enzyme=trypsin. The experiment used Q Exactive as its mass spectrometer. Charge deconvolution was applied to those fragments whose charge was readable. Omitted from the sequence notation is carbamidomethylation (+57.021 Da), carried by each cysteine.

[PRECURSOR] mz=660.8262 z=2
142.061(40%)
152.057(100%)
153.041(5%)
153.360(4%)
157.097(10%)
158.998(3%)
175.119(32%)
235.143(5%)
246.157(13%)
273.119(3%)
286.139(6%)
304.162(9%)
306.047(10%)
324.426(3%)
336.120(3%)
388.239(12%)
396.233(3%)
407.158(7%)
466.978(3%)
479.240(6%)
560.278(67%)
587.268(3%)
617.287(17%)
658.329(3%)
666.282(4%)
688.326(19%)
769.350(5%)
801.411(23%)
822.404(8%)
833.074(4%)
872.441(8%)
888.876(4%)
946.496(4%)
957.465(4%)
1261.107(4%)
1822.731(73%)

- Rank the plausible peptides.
  IGDYALAPTDER
Confidence: 99%

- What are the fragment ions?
  - y1, 175.119
- b8, 801.411
- y6, 688.326
- y5, 617.287
- y2, 304.162
- y8, 872.441
- int(GDYA), 407.158
- b3, 286.139
- int(GDY), 336.120

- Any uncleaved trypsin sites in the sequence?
  There are none.

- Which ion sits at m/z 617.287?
  That peak, m/z 617.287, is y5: the last 5 residues (PTDER), charge 1+.